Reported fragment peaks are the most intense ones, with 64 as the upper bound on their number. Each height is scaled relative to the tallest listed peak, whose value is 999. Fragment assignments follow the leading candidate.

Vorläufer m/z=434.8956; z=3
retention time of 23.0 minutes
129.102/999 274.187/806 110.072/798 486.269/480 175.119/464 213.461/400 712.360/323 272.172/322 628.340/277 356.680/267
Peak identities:
175.119  y1
274.187  y2
486.269  b4
628.340  b6
712.360  b7-17
356.680  b7-17^2+
First choice: RITDAATANDVR
Reliability: fairly confident
Precursor error: -2.9 ppm; Share of listed intensity explained: 51%; Bonds covered: 4 of 11; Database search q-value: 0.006

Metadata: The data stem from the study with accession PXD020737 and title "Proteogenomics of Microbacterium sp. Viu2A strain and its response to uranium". The material is from Microbacterium sp. The protein sample was treated with trypsin for digestion. Instrument of acquisition: Q Exactive HF.